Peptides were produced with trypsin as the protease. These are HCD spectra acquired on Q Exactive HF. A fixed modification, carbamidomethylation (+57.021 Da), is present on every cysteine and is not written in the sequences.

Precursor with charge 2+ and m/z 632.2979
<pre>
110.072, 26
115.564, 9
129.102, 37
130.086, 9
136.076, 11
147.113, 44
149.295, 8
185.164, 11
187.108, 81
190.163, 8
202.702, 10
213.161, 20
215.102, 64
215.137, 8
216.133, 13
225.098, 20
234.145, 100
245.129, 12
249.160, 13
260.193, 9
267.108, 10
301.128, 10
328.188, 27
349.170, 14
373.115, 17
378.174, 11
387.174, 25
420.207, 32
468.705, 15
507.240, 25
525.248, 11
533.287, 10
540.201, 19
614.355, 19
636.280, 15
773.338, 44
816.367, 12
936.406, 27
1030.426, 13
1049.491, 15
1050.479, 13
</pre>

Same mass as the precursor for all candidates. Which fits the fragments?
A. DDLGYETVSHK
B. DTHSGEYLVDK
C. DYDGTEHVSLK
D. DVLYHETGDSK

The answer is DVLYHETGDSK, option D.

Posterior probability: 99%
What each peak is:
m/z 110.072: imm. H
m/z 129.102: y1-H2O
m/z 130.086: y1-NH3
m/z 136.076: imm. Y
m/z 147.113: y1
m/z 185.164: int. VL-CO
m/z 187.108: a2
m/z 213.161: int. VL
m/z 215.102: b2
m/z 216.133: y2-H2O
m/z 234.145: y2
m/z 267.108: int. HE
m/z 301.128: int. YH
m/z 328.188: b3
m/z 349.170: y3
m/z 378.174: y7-H2O²⁺
m/z 387.174: y7²⁺
m/z 468.705: y8²⁺
m/z 507.240: y5
m/z 525.248: y9²⁺
m/z 636.280: y6
m/z 773.338: y7
m/z 936.406: y8
m/z 1049.491: y9